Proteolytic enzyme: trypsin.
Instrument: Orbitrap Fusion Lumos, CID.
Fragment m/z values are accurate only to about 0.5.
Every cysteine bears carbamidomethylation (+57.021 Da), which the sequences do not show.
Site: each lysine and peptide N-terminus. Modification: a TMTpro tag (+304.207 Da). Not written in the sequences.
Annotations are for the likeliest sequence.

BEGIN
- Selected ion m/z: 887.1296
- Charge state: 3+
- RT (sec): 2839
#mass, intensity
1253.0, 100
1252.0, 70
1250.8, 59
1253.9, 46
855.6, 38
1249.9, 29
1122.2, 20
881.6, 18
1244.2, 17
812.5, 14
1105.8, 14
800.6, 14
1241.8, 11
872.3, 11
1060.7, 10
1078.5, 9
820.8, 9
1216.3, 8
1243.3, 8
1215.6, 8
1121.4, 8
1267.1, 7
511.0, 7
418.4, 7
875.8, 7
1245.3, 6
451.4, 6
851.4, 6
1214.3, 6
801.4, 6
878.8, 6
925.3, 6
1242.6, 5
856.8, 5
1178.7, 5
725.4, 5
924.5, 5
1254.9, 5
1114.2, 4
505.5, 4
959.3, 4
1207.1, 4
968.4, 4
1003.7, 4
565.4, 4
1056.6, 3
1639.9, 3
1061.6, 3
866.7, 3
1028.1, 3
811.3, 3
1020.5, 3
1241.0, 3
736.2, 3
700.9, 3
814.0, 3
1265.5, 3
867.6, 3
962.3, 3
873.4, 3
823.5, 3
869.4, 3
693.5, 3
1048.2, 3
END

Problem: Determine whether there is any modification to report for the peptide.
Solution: Negative.

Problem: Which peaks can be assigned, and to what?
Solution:
| m/z | ion |
|---|---|
| 451.4 | y1 +K |
| 565.4 | y2 +N |
| 725.4 | y3 +C |
| 812.5 | y4 +S |
| 1060.7 | y6 +TF |
| 1639.9 | y12 |
| 820.8 | y12++ |
| 418.4 | b1 +L |
| 505.5 | b2 +S |
| 693.5 | b4 +TS |
| 1020.5 | b7 +GNR |
| 511.0 | b7++ |
| 736.2 | b12++ |
| 800.6 | b13++ +E |
| 924.5 | b15++ +TF |
| 1048.2 | b17++ +SC |
| 1003.7 | b7-NH3 |
| 1061.6 | y6 isotope |

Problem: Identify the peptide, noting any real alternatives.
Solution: LSTSGNRPPANAETFSCNK (0.99)

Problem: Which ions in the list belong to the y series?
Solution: y1, y2, y3, y4, y6 and y12.